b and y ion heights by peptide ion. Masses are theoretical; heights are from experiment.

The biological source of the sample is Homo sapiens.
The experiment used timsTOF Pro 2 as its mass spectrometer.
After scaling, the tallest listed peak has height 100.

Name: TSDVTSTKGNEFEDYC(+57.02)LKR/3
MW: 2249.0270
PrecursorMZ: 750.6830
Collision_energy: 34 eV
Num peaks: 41
189.087 32 b2+
304.114 99 b3+
370.200 48 y5++
403.182 39 b4+
416.298 31 y3+
427.713 23 y6++
492.234 37 y7++
496.238 49 b10++
504.230 57 b5+
560.759 34 b11++
565.769 21 y8++
576.329 77 y4+
591.262 9 b6+
630.290 24 y9++
687.311 70 y10++
692.310 9 b7+
698.815 42 b13++
715.822 83 y11++
739.392 100 y5+
756.328 48 b14++
779.870 47 y12++
830.393 12 y13++
854.419 37 y6+
873.909 20 y14++
877.426 31 b9+
917.875 45 b16++
924.433 78 y15++
973.967 10 y16++
974.417 69 b17++
983.461 19 y7+
991.469 9 b10+
1031.481 38 y17++
1074.997 39 y18++
1120.512 43 b11+
1130.530 35 y8+
1267.580 21 b12+
1373.615 45 y10+
1396.623 19 b13+
1430.637 33 y11+
1511.650 19 b14+
1674.713 17 b15+

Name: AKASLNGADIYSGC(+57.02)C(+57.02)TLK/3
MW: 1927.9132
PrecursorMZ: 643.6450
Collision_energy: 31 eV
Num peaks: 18
361.245 83 y3+
471.256 47 b10++
471.293 12 b5+
494.715 56 y8++
521.275 21 y4+
585.336 22 b6+
642.357 76 b7+
681.306 41 y5+
713.394 25 b8+
738.327 100 y6+
825.359 73 y7+
828.421 41 b9+
929.445 11 y17++
941.505 88 b10+
988.423 13 y8+
1101.507 11 y9+
1104.568 51 b11+
1216.534 38 y10+

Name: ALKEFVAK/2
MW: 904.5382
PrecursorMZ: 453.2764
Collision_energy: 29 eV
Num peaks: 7
218.150 24 y2+
317.218 57 y3+
442.266 48 b4+
464.287 43 y4+
589.334 69 b5+
593.329 31 y5+
721.424 100 y6+

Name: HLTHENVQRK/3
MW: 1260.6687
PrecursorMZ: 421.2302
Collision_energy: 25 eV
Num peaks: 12
251.150 33 b2+
303.214 35 y2+
352.198 28 b3+
431.272 100 y3+
455.746 26 y7++
489.257 35 b4+
506.270 68 y8++
530.341 31 y4+
562.812 67 y9++
644.384 56 y5+
732.342 12 b6+
773.426 38 y6+

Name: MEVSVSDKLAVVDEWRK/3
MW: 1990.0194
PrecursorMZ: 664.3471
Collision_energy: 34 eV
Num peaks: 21
466.253 50 y7++
489.293 45 y3+
618.336 23 y4+
622.362 43 y10++
687.353 81 b13++
723.391 59 y12++
733.363 37 y5+
772.925 33 y13++
816.441 28 y14++
832.431 20 y6+
865.975 49 y15++
876.413 35 b8+
922.964 100 b16++
930.497 50 y16++
931.500 27 y7+
989.497 8 b9+
1002.537 8 y8+
1060.534 9 b10+
1115.621 23 y9+
1243.716 28 y10+
1445.775 9 y12+

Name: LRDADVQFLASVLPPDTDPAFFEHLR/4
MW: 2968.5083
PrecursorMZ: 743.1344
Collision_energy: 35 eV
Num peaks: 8
473.243 14 b8++
571.283 77 b5+
658.354 34 b12++
771.373 15 y13++
798.410 80 b7+
945.479 64 b8+
1016.531 100 y8+
1232.606 15 y10+

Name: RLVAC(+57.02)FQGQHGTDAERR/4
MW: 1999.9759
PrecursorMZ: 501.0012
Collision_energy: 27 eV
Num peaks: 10
369.261 100 b3+
402.702 62 y7++
440.298 12 b4+
563.771 63 y10++
600.329 41 b5+
627.800 23 y11++
627.812 22 b11++
735.849 55 b13++
747.374 12 y6+
747.397 40 b6+

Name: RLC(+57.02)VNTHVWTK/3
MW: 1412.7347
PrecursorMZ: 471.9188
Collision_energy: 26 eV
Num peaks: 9
372.695 91 b6++
430.223 98 b3+
441.224 66 b7++
490.758 31 b8++
529.292 100 b4+
643.334 45 b5+
744.382 58 b6+
771.415 52 y6+
980.509 38 b8+

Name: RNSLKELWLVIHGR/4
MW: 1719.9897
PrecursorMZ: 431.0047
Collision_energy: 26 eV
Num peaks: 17
358.183 74 b3+
364.706 81 b6++
369.199 100 y3+
421.248 33 b7++
471.267 92 b4+
482.283 64 y4+
514.288 33 b8++
581.352 53 y5+
599.362 37 b5+
620.364 71 b10++
694.436 50 y6+
728.405 31 b6+
841.489 29 b7+
880.515 31 y7+
1027.568 50 b8+
1140.652 44 b9+
1239.721 28 b10+

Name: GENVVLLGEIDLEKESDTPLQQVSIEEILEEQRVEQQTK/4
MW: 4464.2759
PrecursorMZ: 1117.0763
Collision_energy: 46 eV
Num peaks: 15
301.114 100 b3+
400.183 23 b4+
499.251 43 b5+
612.335 57 b6+
633.320 36 y5+
782.441 88 b8+
980.005 46 y16++
1024.567 10 b10+
1029.539 24 y17++
1093.569 43 y18++
1139.594 22 b11+
1214.140 61 y20++
1262.666 25 y21++
1274.634 13 y10+
1478.741 10 y25++

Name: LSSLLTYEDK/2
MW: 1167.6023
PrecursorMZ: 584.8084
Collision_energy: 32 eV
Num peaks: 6
288.155 67 b3+
391.182 17 y3+
401.239 70 b4+
768.377 36 y6+
968.494 17 y8+
1055.526 100 y9+

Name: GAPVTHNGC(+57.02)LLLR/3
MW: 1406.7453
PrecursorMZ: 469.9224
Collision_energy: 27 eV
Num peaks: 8
288.203 20 y2+
401.287 100 y3+
491.766 45 y8++
514.371 38 y4+
640.351 48 y11++
731.423 92 y6+
845.466 95 y7+
1083.573 90 y9+